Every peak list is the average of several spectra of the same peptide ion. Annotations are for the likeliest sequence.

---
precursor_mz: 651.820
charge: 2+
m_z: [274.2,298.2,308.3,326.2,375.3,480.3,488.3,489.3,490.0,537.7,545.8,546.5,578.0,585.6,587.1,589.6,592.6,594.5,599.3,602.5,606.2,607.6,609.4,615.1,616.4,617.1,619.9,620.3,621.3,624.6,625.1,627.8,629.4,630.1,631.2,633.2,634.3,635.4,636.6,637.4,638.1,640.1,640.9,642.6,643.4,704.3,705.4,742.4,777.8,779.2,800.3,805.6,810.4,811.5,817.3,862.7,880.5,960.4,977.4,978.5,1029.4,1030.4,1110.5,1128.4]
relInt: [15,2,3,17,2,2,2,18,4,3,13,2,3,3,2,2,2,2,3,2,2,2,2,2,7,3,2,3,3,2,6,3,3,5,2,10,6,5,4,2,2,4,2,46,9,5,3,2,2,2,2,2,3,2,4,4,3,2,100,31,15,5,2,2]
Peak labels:
y2 +VR	274.2
y7	880.5
y8 +P	977.4
y8 2+	489.3
y9 2+ +I	545.8
b3 +DPI	326.2
b9	1029.4
y5-NH3	633.2
b10-H2O	1110.5
p-H2O 2+	642.6
y8 iso1	978.5
b9 iso1	1030.4
Possible identities:
1. DPIPTENFDVR, very strong
Formula: C57H87N15O20; Explained intensity: 64%; Cleavages seen: 4 of 10; From protein: Uncharacterized protein C3A12.08 (SPAC3A12.08, P87124); Organism: Schizosaccharomyces pombe; Stretches of unproven order: D1-P2, T5-D9, V10-R11

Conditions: The biological material was derived from Schizosaccharomyces pombe. Fragmentation = CID. Fragment m/z values are accurate only to about 0.5.